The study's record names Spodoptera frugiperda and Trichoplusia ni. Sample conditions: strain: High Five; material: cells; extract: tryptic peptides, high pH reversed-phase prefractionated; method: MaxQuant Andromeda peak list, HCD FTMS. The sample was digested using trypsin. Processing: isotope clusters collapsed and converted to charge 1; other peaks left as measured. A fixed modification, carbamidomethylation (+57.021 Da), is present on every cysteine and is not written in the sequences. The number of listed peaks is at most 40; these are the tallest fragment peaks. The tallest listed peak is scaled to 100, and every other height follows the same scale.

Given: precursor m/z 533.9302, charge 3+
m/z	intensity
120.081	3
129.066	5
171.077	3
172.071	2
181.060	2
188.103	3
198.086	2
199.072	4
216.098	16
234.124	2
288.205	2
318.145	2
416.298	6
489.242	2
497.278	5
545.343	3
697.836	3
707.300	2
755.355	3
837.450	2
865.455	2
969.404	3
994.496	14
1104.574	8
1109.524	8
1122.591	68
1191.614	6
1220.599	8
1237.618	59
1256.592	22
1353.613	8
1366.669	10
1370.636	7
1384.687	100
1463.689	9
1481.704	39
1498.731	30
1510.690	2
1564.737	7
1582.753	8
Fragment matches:
120.081  F immonium
188.103  a2
198.086  b2-H2O
199.072  b2-NH3
216.098  b2
416.298  y3
497.278  y7 2+
545.343  y4
837.450  y6
1104.574  y8-H2O
1122.591  y8
1220.599  y9-NH3
1237.618  y9
1366.669  y10-H2O
1384.687  y10
1481.704  y11-NH3
1498.731  y11
First choice: TNFN[Deamidated]ERYEELRK
Confidence: 0.99
Mods: deamidation on N4 | Elemental formula: C69H106N20O24 | Theoretical neutral mass: 1598.7689 Da | Precursor mass error: -0.1 ppm | Stretches of unproven order: Y7-E8, L10-K12